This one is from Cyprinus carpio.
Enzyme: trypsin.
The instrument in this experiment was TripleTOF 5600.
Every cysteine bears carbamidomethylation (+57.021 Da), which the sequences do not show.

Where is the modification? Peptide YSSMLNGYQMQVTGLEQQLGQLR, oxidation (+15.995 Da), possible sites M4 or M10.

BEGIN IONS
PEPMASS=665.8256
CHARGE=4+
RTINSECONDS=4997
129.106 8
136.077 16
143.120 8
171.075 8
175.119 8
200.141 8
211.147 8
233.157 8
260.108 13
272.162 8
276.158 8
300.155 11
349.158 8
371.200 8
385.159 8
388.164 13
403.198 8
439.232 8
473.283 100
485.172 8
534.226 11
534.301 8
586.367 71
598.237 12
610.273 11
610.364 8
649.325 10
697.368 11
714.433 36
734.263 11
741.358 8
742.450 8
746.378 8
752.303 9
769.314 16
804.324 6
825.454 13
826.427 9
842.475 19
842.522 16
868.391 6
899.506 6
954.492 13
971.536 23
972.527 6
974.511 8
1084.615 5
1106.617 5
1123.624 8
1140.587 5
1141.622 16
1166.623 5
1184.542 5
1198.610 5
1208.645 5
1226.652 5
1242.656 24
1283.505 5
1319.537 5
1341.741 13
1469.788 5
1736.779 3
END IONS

Putting the modification on M4 matches b4 at 485.172 and b7 at 769.314; putting it on M10 does not. Position of the modification: M4. Written out: YSSM[Oxidation]LNGYQMQVTGLEQQLGQLR.

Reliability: near certain, 98%
Identified fragments:
- y4, 473.283
- y5, 586.367
- y6, 714.433
- y11, 1242.656
- y8, 971.536
- y7, 842.475
- imm Y, 136.077
- b7, 769.314
- y10, 1141.622
- y7-17, 825.454
- int. QM, 260.108
- int. QMQ, 388.164
- y8-17, 954.492
- y12, 1341.741
- int. GLE, 300.155
- b7-17, 752.303
- y1, 175.119
- int. TGL, 272.162
- b4, 485.172
- y9-17^2+, 534.301
- y10-18, 1123.624
- y9, 1084.615
- b11, 1319.537
- y13, 1469.788